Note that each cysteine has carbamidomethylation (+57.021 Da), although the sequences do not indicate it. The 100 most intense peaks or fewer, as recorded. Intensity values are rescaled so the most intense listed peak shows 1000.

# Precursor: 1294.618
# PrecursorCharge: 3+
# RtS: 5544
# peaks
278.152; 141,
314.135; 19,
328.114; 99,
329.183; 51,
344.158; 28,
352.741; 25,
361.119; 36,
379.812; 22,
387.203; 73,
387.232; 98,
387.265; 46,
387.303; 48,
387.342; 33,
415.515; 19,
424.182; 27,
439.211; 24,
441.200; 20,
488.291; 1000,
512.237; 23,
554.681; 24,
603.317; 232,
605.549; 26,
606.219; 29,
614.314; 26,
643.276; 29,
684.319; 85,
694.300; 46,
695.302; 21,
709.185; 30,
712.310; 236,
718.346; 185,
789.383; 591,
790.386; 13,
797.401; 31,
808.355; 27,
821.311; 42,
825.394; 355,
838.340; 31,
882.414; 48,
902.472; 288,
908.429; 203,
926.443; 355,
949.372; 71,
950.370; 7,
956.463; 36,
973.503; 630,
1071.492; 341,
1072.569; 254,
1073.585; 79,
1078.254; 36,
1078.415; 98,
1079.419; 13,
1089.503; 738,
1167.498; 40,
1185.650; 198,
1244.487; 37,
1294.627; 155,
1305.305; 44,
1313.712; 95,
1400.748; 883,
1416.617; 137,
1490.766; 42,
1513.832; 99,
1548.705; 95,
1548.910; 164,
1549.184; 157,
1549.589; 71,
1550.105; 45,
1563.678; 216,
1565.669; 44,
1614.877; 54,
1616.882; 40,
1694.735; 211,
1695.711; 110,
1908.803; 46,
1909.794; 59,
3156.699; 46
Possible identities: {"DGGMITHITYPDDFMSQQETTISQIVALADDPLMK": 0.99}
PTMs: none; Chemical formula: C168H265N41O58S3; Intensity explained: 78%; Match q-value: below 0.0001; Protein: DUF3798 domain-containing protein (FUT82_04205, A0A0B7GZD5); Precursor neutral mass: 3880.832 Da; Residues the ladder does not order: D1-M4, I5-H7, P11-D13, S16-Q17, Q18-T20, P32-L33, M34-K35
Fragment matches:
y2: 278.152
internal PDD: 328.114
internal ISQ: 329.183
internal SQQ: 344.158
b4: 361.119
internal DDPL: 441.200
y4: 488.291
y5: 603.317
internal PDDFM: 606.219
a7: 684.319
b7-H2O: 694.300
b7-H2O+i: 695.302
b7: 712.310
y6: 718.346
y7: 789.383
y7+i: 790.386
a8: 797.401
b8: 825.394
y8: 902.472
b9-H2O: 908.429
b9: 926.443
y9: 973.503
b10-H2O: 1071.492
y10: 1072.569
b10: 1089.503
y11: 1185.650
y12: 1313.712
y13: 1400.748
b13: 1416.617
y14: 1513.832
b14: 1563.678
y15: 1614.877
b15: 1694.735
b17: 1909.794

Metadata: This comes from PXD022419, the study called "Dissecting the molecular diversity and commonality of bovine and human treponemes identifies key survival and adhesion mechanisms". Sample conditions: organism: Treponema phagedenis; material: cell pellet. Proteolysis was carried out with trypsin. The mass spectrometer used for acquisition was Q Exactive.